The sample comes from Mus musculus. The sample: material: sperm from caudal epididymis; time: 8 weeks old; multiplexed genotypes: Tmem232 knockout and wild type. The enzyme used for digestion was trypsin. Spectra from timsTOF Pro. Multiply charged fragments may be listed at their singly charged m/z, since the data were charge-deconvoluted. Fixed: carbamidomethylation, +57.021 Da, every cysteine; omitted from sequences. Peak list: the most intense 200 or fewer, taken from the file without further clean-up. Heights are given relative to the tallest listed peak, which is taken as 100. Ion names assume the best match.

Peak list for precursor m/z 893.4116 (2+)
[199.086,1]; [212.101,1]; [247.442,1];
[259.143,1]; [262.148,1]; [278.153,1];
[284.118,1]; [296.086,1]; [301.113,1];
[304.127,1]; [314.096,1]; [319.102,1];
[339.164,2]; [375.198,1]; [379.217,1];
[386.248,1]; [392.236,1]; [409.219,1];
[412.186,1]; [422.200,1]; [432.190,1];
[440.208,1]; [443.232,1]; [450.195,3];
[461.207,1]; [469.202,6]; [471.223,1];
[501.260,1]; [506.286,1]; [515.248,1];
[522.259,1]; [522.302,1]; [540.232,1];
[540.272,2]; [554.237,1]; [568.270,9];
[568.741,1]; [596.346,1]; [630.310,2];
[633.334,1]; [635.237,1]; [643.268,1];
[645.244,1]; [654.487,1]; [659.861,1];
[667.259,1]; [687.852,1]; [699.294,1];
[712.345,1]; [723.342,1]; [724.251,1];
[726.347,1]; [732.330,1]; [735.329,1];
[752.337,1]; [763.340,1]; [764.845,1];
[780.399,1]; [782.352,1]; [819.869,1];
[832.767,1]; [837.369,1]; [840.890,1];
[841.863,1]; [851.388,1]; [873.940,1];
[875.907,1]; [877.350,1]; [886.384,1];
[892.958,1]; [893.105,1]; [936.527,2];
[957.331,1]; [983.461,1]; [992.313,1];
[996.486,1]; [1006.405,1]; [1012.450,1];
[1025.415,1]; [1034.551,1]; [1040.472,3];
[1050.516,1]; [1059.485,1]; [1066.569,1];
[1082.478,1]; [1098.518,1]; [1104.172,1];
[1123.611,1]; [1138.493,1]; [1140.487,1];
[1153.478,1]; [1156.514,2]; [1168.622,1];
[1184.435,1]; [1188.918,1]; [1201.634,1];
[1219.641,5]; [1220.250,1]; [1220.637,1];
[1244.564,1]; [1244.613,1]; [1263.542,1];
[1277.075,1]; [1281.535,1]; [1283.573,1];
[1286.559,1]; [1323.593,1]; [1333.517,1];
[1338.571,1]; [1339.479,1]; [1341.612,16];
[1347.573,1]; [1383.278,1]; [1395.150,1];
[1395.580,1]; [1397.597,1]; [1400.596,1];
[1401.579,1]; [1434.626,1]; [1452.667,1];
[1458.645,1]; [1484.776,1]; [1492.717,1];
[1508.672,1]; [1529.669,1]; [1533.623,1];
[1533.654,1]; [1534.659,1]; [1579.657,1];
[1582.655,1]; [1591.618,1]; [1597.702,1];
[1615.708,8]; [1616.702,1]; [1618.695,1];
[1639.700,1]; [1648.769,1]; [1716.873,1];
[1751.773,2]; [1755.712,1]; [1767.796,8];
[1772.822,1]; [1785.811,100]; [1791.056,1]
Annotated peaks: 278.153: y2 | 633.334: y5 | 780.399: y6 | 996.486: y8 | 1156.514: y9 | 1400.596: y11 | 764.845: y12++ | 1615.708: y13 | 501.260: b5 | 630.310: b6 | 1006.405: b9 | 1153.478: b10 | 1281.535: b11 | 1395.580: b12 | 1508.672: b13 | 1639.700: b14 | 1138.493: y9-H2O | 1597.702: y13-H2O | 568.741: b10-NH3++ | 1263.542: b11-H2O | 1785.811: parent | 1616.702: y13 13C
Peptide candidates: {"GISKDECSEFQNLMK": "fairly high"}
Modified residues: only the fixed ones | Mass error: +0.7 ppm | Matched intensity: 55% | Protein match: Serine peptidase inhibitor, Kazal type 5 (Spink5, Q148R4) | Position in protein: 860-874 | Protein's organism: Mus musculus | Order not fixed by the main ion series: G1-I2, S8-E9